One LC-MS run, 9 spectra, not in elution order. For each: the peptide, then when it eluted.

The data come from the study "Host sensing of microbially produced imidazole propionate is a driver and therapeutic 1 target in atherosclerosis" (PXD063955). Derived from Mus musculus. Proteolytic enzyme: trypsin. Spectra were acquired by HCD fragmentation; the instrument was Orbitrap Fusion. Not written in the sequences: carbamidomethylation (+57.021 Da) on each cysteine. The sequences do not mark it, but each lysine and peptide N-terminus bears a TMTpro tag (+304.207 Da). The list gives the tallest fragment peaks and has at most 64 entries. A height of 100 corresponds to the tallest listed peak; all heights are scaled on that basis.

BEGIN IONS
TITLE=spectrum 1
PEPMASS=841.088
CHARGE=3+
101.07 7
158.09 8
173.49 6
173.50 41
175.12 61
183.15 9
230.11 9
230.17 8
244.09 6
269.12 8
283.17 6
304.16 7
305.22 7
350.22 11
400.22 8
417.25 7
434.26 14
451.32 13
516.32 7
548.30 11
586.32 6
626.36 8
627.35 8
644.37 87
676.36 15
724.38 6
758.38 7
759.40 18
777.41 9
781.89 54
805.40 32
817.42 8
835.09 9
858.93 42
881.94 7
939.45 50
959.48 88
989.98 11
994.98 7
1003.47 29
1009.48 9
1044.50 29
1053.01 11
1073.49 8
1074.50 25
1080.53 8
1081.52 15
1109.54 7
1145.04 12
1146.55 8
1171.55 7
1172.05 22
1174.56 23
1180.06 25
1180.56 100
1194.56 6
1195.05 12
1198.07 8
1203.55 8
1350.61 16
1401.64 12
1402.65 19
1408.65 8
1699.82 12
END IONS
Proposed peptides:
* ENQEPLRFEDAEDQVLER, 99%
Fragment assignments: 175.12 (y1 +R) | 304.16 (y2 +E) | 417.25 (y3 +L) | 516.32 (y4 +V) | 644.37 (y5 +Q) | 759.40 (y6 +D) | 959.48 (y8 +AE) | 1074.50 (y9 +D) | 1203.55 (y10 +E) | 1350.61 (y11 +F) | 858.93 (y14^2 +PLR) | 1044.50 (y17^2 +NQE) | 434.26 (b1 +E) | 548.30 (b2 +N) | 676.36 (b3 +Q) | 805.40 (b4 +E) | 586.32 (b7^2 +PLR) | 724.38 (b9^2 +FE) | 781.89 (b10^2 +D) | 817.42 (b11^2 +A) | 881.94 (b12^2 +E) | 939.45 (b13^2 +D) | 1003.47 (b14^2 +Q) | 1053.01 (b15^2 +V) | 1109.54 (b16^2 +L) | 158.09 (y1-NH3) | 400.22 (y3-NH3) | 626.36 (y5-H2O) | 627.35 (y5-NH3) | 1699.82 (y14-NH3) | 777.41 (a4) | 835.09 (prec-H2O^3) | 244.09 (int DQ) | 758.38 (int PLRFED) | 101.07 (immonium Q) | 305.22 (cleaved tag)
Retention time: 147.6 min

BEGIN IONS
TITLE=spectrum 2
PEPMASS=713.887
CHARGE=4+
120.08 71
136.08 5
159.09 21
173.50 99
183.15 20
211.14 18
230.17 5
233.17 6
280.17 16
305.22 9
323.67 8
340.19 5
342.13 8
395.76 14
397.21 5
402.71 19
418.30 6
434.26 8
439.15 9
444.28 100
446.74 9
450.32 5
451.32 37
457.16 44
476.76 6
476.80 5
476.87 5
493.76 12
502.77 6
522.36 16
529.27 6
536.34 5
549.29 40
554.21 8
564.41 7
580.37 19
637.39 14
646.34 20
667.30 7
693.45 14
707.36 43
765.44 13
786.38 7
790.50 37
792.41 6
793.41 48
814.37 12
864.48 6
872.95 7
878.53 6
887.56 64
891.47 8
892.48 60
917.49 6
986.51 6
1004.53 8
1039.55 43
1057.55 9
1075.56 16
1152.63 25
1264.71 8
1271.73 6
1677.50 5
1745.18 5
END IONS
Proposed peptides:
* EDPFVFIPEDDPLFPPIEK, 99%
Fragment assignments: 451.32 (y1 +K) | 580.37 (y2 +E) | 693.45 (y3 +I) | 790.50 (y4 +P) | 395.76 (y4^2) | 887.56 (y5 +P) | 444.28 (y5^2) | 434.26 (b1 +E) | 549.29 (b2 +D) | 646.34 (b3 +P) | 793.41 (b4 +F) | 892.48 (b5 +V) | 1039.55 (b6 +F) | 1152.63 (b7 +I) | 864.48 (a5) | 183.15 (int IP-CO) | 211.14 (int IP) | 340.19 (int IPE) | 342.13 (int PED) | 457.16 (int PEDD) | 554.21 (int PEDDP) | 667.30 (int PEDDPL) | 120.08 (immonium F) | 305.22 (cleaved tag)
Retention time: 358.9 min

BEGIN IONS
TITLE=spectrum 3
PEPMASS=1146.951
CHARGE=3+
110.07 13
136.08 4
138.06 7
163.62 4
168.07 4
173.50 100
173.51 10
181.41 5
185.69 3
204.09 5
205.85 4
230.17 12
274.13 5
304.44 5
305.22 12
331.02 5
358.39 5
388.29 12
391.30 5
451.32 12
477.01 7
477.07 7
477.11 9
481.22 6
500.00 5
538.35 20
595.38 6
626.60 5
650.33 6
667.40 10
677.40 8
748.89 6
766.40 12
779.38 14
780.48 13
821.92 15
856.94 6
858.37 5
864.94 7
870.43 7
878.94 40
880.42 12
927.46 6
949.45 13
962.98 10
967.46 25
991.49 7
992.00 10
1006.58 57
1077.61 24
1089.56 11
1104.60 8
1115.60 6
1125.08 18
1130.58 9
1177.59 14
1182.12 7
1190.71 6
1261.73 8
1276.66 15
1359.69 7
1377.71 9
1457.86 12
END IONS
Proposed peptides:
* SEEETSPLVTHQNPAGPVAIAPELESK, 99%
Fragment assignments: 451.32 (y1 +K) | 538.35 (y2 +S) | 667.40 (y3 +E) | 780.48 (y4 +L) | 1006.58 (y6 +PE) | 1077.61 (y7 +A) | 1190.71 (y8 +I) | 1261.73 (y9 +A) | 1457.86 (y11 +PV) | 650.33 (b3 +SEE) | 779.38 (b4 +E) | 880.42 (b5 +T) | 967.46 (b6 +S) | 1177.59 (b8 +PL) | 1276.66 (b9 +V) | 1377.71 (b10 +T) | 821.92 (b12^2 +HQ) | 878.94 (b13^2 +N) | 927.46 (b14^2 +P) | 962.98 (b15^2 +A) | 991.49 (b16^2 +G) | 1089.56 (b18^2 +PV) | 1125.08 (b19^2 +A) | 949.45 (b6-H2O) | 748.89 (b11-H2O^2) | 870.43 (b13-NH3^2) | 481.22 (int THQN) | 110.07 (immonium H) | 305.22 (cleaved tag) | 992.00 (b16^2 M+1)
Retention time: 193.1 min

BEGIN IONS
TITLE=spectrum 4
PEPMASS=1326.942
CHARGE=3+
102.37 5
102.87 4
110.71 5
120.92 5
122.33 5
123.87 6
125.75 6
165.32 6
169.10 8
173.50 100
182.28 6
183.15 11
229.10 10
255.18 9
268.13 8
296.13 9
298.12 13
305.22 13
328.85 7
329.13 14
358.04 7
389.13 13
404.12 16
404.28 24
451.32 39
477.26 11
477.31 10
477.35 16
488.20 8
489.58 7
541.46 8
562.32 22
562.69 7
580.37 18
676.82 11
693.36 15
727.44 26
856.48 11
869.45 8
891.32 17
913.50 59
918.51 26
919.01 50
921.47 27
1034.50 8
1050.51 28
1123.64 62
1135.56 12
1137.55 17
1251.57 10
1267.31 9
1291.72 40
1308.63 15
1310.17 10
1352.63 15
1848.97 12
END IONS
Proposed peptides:
* VCELDESNTPMCVCQDPTSCPAPIGEFEK, 99%
Fragment assignments: 451.32 (y1 +K) | 580.37 (y2 +E) | 727.44 (y3 +F) | 856.48 (y4 +E) | 913.50 (y5 +G) | 1123.64 (y7 +PI) | 562.32 (y7^2) | 1291.72 (y9 +PA) | 404.28 (b1 +V) | 693.36 (b3 +CE) | 921.47 (b5 +LD) | 1050.51 (b6 +E) | 1137.55 (b7 +S) | 1352.63 (b9 +NT) | 169.10 (int PA) | 229.10 (int PM) | 329.13 (int CPA) | 389.13 (int PMC) | 404.12 (int CQD) | 488.20 (int PMCV) | 305.22 (cleaved tag)
Retention time: 257.9 min

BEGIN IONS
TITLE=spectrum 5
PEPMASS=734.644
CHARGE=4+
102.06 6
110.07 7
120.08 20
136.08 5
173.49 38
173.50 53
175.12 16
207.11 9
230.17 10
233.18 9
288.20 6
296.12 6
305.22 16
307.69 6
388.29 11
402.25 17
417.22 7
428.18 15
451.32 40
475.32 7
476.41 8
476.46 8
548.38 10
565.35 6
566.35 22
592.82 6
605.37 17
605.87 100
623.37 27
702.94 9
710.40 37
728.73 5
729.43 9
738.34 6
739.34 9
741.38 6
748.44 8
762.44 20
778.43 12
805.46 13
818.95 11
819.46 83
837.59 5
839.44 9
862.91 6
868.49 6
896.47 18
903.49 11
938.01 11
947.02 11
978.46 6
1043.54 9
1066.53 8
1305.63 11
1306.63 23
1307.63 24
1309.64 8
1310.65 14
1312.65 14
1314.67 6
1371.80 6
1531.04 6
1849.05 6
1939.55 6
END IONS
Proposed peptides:
* GISTDKPSENPASFGESGDK, 99%
Fragment assignments: 451.32 (y1 +K) | 566.35 (y2 +D) | 623.37 (y3 +G) | 710.40 (y4 +S) | 839.44 (y5 +E) | 896.47 (y6 +G) | 1043.54 (y7 +F) | 475.32 (b2 +GI) | 778.43 (b5 +STD) | 605.87 (b6^2 +K) | 762.44 (b9^2 +PSE) | 819.46 (b10^2 +N) | 903.49 (b12^2 +PA) | 947.02 (b13^2 +S) | 938.01 (b13-H2O^2) | 428.18 (int PSEN) | 102.06 (immonium E) | 120.08 (immonium F) | 305.22 (cleaved tag)
Retention time: 125.4 min

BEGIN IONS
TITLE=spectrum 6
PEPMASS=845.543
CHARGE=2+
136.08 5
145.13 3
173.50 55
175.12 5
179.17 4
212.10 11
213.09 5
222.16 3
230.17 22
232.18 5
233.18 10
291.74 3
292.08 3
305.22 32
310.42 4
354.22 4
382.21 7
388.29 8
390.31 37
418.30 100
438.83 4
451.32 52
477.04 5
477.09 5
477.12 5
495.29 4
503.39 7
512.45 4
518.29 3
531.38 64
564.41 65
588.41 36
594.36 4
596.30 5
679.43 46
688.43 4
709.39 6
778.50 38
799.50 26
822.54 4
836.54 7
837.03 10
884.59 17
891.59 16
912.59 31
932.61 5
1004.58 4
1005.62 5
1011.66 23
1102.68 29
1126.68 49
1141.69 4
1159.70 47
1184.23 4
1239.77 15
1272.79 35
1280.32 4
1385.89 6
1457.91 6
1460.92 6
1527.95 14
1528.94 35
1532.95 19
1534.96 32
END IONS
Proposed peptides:
* LLGPNIVDLK, 99%
Fragment assignments: 451.32 (y1 +K) | 564.41 (y2 +L) | 679.43 (y3 +D) | 778.50 (y4 +V) | 891.59 (y5 +I) | 1005.62 (y6 +N) | 1102.68 (y7 +P) | 1159.70 (y8 +G) | 1272.79 (y9 +L) | 418.30 (b1 +L) | 531.38 (b2 +L) | 588.41 (b3 +G) | 799.50 (b5 +PN) | 912.59 (b6 +I) | 1011.66 (b7 +V) | 1126.68 (b8 +D) | 1239.77 (b9 +L) | 1141.69 (y8-H2O) | 390.31 (a1) | 503.39 (a2) | 884.59 (a6) | 836.54 (prec-H2O^2) | 837.03 (prec-NH3^2) | 212.10 (int PN) | 382.21 (int LGPN) | 305.22 (cleaved tag)
Retention time: 269.8 min

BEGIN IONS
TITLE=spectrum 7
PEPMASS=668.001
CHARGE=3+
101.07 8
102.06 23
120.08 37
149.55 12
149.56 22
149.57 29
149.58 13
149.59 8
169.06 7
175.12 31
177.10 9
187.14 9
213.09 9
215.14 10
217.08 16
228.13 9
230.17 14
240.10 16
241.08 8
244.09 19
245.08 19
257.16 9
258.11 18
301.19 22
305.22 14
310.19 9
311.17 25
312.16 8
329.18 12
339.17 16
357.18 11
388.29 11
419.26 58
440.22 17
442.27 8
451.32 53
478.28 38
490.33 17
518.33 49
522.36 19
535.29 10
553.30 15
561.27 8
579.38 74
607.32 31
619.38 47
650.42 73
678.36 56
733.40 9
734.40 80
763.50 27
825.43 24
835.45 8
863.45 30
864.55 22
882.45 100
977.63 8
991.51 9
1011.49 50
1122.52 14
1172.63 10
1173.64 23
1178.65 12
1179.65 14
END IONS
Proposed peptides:
* NVTDEQEGFAEGFVR, 99%
Fragment assignments: 175.12 (y1 +R) | 478.28 (y4 +GFV) | 607.32 (y5 +E) | 678.36 (y6 +A) | 825.43 (y7 +F) | 882.45 (y8 +G) | 1011.49 (y9 +E) | 419.26 (b1 +N) | 518.33 (b2 +V) | 619.38 (b3 +T) | 734.40 (b4 +D) | 863.45 (b5 +E) | 991.51 (b6 +Q) | 257.16 (y2-NH3) | 1122.52 (y10-NH3) | 561.27 (y10-H2O^2) | 490.33 (a2) | 835.45 (a5) | 217.08 (int TD) | 240.10 (int EQ-H2O) | 245.08 (int DE) | 258.11 (int EQ) | 101.07 (immonium Q) | 102.06 (immonium E) | 120.08 (immonium F) | 305.22 (cleaved tag)
Retention time: 158.2 min

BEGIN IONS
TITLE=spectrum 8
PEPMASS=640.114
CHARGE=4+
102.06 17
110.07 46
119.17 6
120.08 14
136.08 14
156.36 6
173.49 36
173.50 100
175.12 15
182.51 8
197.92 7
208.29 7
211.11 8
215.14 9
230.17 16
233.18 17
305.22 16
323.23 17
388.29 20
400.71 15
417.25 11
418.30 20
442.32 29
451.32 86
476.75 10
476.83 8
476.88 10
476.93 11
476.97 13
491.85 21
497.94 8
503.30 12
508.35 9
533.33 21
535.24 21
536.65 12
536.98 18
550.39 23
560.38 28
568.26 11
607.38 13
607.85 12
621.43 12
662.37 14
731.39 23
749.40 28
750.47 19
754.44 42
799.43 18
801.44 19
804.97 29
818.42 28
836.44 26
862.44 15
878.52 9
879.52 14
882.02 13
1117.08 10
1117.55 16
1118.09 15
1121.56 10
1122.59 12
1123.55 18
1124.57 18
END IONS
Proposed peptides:
* IDESSLTGESDHVKK, 99%
Fragment assignments: 451.32 (y1 +K) | 442.32 (y2^2 +K) | 491.85 (y3^2 +V) | 560.38 (y4^2 +H) | 754.44 (y8^2) | 503.30 (y8^3) | 804.97 (y9^2 +T) | 536.98 (y9^3) | 418.30 (b1 +I) | 533.33 (b2 +D) | 662.37 (b3 +E) | 749.40 (b4 +S) | 836.44 (b5 +S) | 731.39 (b4-H2O) | 818.42 (b5-H2O) | 102.06 (immonium E) | 110.07 (immonium H) | 305.22 (cleaved tag)
Retention time: 110.8 min

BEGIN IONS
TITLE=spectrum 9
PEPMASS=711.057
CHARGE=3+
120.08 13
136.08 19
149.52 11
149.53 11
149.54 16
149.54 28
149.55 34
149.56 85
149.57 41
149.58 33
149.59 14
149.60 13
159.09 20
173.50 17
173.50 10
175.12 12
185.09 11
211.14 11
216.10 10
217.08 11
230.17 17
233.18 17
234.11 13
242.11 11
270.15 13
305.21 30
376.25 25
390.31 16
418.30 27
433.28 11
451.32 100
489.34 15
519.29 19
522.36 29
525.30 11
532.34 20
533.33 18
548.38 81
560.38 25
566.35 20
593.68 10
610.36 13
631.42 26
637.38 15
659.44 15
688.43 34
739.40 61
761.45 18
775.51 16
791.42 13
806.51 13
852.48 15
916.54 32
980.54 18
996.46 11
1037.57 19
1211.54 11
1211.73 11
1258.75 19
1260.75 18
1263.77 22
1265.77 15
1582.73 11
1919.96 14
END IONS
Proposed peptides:
* AFSEIQGLTDQADK, 99%
Fragment assignments: 451.32 (y1 +K) | 566.35 (y2 +D) | 637.38 (y3 +A) | 376.25 (b1 +A) | 610.36 (b3 +FS) | 739.40 (b4 +E) | 852.48 (b5 +I) | 980.54 (b6 +Q) | 1037.57 (b7 +G) | 120.08 (immonium F) | 305.21 (cleaved tag)
Retention time: 207.9 min